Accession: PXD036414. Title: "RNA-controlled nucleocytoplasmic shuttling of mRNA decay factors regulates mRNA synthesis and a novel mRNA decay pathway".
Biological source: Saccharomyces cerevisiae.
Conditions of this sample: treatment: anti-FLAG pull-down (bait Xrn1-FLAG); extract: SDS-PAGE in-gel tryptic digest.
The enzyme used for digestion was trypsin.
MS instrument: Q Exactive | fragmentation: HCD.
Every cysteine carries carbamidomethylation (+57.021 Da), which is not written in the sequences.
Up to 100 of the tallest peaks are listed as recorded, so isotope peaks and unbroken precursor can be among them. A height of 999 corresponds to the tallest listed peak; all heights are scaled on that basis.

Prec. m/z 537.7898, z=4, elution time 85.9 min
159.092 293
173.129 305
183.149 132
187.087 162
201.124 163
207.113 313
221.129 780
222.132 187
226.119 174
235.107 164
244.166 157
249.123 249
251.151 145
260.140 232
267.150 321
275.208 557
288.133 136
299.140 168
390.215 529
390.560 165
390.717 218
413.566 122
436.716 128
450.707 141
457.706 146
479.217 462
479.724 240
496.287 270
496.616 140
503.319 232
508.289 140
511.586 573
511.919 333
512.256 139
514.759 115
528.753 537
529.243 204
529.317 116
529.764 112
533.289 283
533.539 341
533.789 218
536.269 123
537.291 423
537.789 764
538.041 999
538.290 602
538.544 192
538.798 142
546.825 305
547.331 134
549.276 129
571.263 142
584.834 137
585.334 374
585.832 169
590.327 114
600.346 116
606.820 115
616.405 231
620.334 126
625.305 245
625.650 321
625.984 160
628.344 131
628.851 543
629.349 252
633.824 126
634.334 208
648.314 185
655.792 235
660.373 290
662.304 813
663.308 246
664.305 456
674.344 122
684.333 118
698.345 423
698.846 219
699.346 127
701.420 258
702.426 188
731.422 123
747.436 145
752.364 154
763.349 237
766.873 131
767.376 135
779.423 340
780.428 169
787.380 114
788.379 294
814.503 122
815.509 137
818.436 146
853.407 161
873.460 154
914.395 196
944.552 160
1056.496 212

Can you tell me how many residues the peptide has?
18 residues in total.

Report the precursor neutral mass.
By the relation M = (m/z − 1.00728) × 4, M is 2147.130 Da.

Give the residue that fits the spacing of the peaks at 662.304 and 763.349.
Measured gap 101.045 versus residue mass 101.048: a match to threonine (T).

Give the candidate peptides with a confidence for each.
  RFGWDTHGVPIEHIIDKK | 99%

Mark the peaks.
prec++++ M+1 (538.041), b5 (662.304), prec++++ (537.789), prec++++ M+2 (538.290), b13+++ (511.586), y2 (275.208), b9++ (528.753), b8++ (479.217), b12++ (698.345), prec-NH3++++ (533.539), b13+++ M+1 (511.919), y9++ (546.825), imm W (159.092), prec-H2O++++ (533.289), y13+++ (496.287), b5 M+1 (663.308), b16+++ (625.305), b6 (763.349), y4 (503.319), y5 (616.405), b12++ M+1 (698.846), prec-NH3++++ M+1 (533.789), b9 (1056.496), prec++++ M+3 (538.544), b7++ (450.707), b13+++ M+2 (512.256), b13++ M+1 (767.376), y9++ M+1 (547.331), b13++ (766.873), b14+++ (549.276), b12++ M+2 (699.346), b11++ (633.824), PIEHI internal (590.327)

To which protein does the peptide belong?
Isoleucine--tRNA ligase, cytoplasmic (ILS1, P09436), residues 81 to 98.

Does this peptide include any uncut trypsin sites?
Missed cleavages: 2; C-terminal to R1 and K17.